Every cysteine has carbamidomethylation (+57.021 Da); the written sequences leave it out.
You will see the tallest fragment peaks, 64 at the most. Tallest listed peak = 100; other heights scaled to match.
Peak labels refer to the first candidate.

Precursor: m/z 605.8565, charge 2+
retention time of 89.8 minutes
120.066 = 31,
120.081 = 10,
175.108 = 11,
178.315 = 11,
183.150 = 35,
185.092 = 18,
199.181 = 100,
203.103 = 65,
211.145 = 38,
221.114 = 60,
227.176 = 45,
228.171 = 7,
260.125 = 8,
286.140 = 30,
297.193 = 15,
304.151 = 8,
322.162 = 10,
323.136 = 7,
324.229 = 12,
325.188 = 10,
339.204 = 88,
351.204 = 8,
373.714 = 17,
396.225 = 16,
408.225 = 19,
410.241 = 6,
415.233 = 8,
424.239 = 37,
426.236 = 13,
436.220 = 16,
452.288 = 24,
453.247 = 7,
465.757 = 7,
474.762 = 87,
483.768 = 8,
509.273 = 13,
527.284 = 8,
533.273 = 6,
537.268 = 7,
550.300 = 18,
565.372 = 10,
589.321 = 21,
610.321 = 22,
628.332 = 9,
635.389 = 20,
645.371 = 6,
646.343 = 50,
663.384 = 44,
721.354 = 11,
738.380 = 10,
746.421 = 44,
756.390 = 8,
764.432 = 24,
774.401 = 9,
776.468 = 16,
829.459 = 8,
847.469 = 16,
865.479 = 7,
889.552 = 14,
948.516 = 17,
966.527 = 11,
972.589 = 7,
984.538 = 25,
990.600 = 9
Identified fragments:
  120.066 y(1)
  199.181 a(2)
  203.103 y(2)-H2O
  221.114 y(2)
  227.176 b(2)
  304.151 y(3)-H2O
  322.162 y(3)
  324.229 b(3)
  325.188 int(GPGL)
  339.204 int(PLQ)
  396.225 int(PLQG)
  452.288 int(IPLQ)
  550.300 int(PLQGPG)
  565.372 b(5)
  589.321 y(6)
  628.332 y(7)-H2O
  646.343 y(7)
  756.390 y(8)-H2O
  774.401 y(8)
  776.468 b(8)
  889.552 b(9)
  966.527 y(10)-H2O
  972.589 b(10)-H2O
  984.538 y(10)
  990.600 b(10)
Candidate: IIPLQGPGLTTT
Match probability: 0.99
PTMs: none
Cleavages seen: 9 of 11
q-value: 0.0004
From protein: Lysosomal alpha-glucosidase (GAA, P10253)
Position in protein: 823-834
Peptide ends: one end was not made by the enzyme
Order not fixed by the main ion series: P7-G8

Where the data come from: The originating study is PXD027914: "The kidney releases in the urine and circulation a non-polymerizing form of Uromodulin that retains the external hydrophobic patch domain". The biological source of the sample is Homo sapiens. Digestion of the proteins employed chymotrypsin. Fragmented by HCD.